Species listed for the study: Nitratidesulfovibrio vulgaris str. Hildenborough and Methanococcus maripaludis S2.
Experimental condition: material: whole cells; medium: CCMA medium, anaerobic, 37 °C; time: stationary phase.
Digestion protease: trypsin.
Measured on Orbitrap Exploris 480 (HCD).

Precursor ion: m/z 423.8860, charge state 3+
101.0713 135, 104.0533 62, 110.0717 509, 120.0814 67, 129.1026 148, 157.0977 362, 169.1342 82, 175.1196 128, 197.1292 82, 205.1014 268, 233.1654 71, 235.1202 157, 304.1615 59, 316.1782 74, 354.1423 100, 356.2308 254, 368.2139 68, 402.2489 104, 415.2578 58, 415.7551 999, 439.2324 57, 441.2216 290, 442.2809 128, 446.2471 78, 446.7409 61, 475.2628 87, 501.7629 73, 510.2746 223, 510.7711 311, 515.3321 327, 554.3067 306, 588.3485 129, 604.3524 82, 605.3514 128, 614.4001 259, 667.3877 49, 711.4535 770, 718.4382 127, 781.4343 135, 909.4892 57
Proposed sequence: TMQQNIIHER
Conf.: near certain
Modifications: none; Monoisotopic mass: 1268.6296 Da; Mass error: +5.2 ppm; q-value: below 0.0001; Source protein: Glycosyltransferase (DVU_1607, Q72BM8); Residues: 237-246
Labelled peaks: imm. Q 101.0713, imm. M 104.0533, imm. H 110.0717, y1 175.1196, a2 205.1014, y2 304.1615, y3 441.2216, y7-H2O(2+) 446.2471, y7-NH3(2+) 446.7409, y8-H2O(2+) 510.2746, y8-NH3(2+) 510.7711, y4 554.3067, y5 667.3877, y6 781.4343, y7 909.4892
Further peaks fit a co-eluting peptide: HPVIGIGR (2+, m/z 424.76): b2 235.1202, y4 402.2489, y5 515.3321, y6 614.4001, y7 711.4535